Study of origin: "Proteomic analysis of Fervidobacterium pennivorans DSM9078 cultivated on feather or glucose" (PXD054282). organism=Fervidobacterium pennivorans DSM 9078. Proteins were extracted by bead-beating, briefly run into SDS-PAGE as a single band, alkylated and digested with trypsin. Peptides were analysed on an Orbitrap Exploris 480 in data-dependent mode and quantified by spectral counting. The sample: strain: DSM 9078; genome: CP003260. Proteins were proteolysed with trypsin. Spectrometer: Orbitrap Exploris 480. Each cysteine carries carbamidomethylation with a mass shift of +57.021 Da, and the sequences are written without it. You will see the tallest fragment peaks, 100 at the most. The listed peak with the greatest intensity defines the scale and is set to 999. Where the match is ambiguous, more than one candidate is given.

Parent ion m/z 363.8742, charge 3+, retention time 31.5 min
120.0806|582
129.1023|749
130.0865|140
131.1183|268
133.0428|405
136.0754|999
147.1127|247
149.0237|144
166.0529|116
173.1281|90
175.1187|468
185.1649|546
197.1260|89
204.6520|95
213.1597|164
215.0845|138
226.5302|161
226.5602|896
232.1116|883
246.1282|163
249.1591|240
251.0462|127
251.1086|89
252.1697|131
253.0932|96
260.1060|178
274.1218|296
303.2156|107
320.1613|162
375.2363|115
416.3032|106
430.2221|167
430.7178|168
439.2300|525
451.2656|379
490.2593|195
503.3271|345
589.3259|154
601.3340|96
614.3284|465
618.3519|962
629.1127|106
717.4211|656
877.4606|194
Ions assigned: y1 +K at 147.1127; y2 +R at 303.2156; y3 +L at 416.3032; y4 +S at 503.3271; y4++ at 252.1697; y5 +D at 618.3519; y6 +V at 717.4211; y7 +C at 877.4606; y7++ at 439.2300; b2 +VL at 213.1597; y1-H2O at 129.1023; y1-NH3 at 130.0865; y5-NH3 at 601.3340; y7-H2O++ at 430.2221; y7-NH3++ at 430.7178; a2 at 185.1649; Imm-C(cam) at 133.0428
Interpretation: VLCVDSLRK (prob. 99%)
Molecular formula: C46H84N14O14S; Calculated monoisotopic mass: 1088.6012 Da; Intensity explained: 43%; Protein match: 4-alpha-L-fucosyltransferase (Fuc4NAc transferase) (Ferpe_1102, H9UCG3); Taxon: Fervidobacterium pennivorans; Observed mass: 1088.601 Da; Stretches of unproven order: V1-L2